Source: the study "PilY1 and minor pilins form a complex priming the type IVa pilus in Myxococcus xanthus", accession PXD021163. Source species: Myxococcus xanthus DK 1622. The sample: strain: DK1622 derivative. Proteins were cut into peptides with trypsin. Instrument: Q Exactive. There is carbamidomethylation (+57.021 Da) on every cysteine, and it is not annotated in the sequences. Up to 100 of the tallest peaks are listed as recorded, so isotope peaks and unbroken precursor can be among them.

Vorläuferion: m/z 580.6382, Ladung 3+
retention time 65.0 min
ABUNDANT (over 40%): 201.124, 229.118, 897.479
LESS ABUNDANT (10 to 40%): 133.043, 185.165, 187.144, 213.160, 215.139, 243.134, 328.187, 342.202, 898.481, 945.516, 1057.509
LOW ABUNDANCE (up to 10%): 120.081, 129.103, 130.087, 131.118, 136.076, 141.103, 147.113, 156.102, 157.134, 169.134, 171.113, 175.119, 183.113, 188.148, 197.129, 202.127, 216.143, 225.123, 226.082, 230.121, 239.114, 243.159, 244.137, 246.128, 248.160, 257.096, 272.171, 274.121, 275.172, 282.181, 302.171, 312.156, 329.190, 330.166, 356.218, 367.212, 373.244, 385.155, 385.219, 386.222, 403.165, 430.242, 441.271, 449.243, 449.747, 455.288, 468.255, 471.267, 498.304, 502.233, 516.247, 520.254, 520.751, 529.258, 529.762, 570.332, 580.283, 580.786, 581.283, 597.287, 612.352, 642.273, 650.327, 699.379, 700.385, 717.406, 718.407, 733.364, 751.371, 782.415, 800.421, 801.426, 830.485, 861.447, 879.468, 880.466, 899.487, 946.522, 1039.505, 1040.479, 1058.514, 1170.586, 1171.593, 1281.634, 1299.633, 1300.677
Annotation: {"147.113": "y1 +K", "248.160": "y2 +T", "385.219": "y3 +H", "498.304": "y4 +L", "612.352": "y5 +N", "699.379": "y6 +S", "800.421": "y7 +T", "897.479": "y8 +P", "449.243": "y8++", "1057.509": "y9 +C", "529.258": "y9++", "1170.586": "y10 +L", "1299.633": "y11 +E", "650.327": "y11++", "229.118": "b2 +DL", "328.187": "b3 +V", "441.271": "b4 +L", "129.103": "y1-H2O", "130.087": "y1-NH3", "367.212": "y3-H2O", "782.415": "y7-H2O", "879.468": "y8-H2O", "1039.505": "y9-H2O", "1040.479": "y9-NH3", "520.254": "y9-H2O++", "1281.634": "y11-H2O", "201.124": "a2", "185.165": "internal LV-CO", "213.160": "internal LV", "215.139": "internal LE-CO", "225.123": "internal LE-H2O", "239.114": "internal HT", "243.134": "internal LE", "246.128": "internal LC-CO", "274.121": "internal LC", "342.202": "internal VLE", "356.218": "internal LEL", "385.155": "internal ELC-H2O", "403.165": "internal ELC", "455.288": "internal LVLE", "516.247": "internal LELC", "133.043": "immonium C(cam)", "202.127": "a2 13C", "216.143": "internal LE-CO 13C", "230.121": "b2 13C", "244.137": "internal LE 13C", "329.190": "b3 13C", "386.222": "y3 13C", "449.747": "y8++ 13C", "520.751": "y9-H2O++ 13C", "529.762": "y9++ 13C", "700.385": "y6 13C", "801.426": "y7 13C", "880.466": "y8-H2O 13C", "898.481": "y8 13C", "899.487": "y8 13C2", "1058.514": "y9 13C", "1171.593": "y10 13C"}
Suggested sequence: DLVLELCPTSNLHTK
Assignment confidence: tentative
Runners-up: DIVLELCPTSNLHTK (tentative)
These differ only by I and L, which have the same mass.